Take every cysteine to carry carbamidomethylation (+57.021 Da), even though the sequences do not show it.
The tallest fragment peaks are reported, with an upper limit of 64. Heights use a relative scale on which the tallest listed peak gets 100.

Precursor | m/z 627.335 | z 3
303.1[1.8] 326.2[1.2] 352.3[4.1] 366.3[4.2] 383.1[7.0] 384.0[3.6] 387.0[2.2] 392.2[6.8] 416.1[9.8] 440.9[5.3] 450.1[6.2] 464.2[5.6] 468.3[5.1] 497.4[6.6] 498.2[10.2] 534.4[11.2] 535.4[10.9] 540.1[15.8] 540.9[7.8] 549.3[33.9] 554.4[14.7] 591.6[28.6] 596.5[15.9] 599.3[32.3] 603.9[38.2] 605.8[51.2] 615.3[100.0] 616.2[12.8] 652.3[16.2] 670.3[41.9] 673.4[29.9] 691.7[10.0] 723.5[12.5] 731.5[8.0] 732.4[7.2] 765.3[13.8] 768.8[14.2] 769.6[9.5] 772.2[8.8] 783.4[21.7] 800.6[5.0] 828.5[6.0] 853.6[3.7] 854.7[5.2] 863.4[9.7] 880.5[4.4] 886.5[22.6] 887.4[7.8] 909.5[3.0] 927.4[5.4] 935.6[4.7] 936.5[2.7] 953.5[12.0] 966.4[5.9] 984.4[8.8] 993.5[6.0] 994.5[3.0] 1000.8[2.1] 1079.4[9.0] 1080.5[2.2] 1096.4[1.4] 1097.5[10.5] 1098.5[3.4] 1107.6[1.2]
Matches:
1. VVKAASQVLNSMWQYR (prob. 90%)
Measured neutral mass: 1878.983 Da
Marked peaks: 652.3 (y4); 984.4 (y7); 1097.5 (y8); 599.3 (y9²⁺); 615.3 (b12²⁺); 772.2 (b14²⁺); 853.6 (b15²⁺); 765.3 (y5-H2O); 966.4 (y7-H2O); 605.8 (b12-H2O²⁺); 549.3 (y8²⁺ or b11²⁺); 783.4 (b8 or y5); 1098.5 (y8 iso1)

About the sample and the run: The sample material stems from Homo sapiens. Sample conditions: strain: 293T; material: cell lysate; extract: streptavidin affinity purification. Peptides were produced with trypsin as the protease. Tandem mass spectra were obtained on LTQ Orbitrap Velos. The fragment scans are low resolution (about ±0.5 m/z).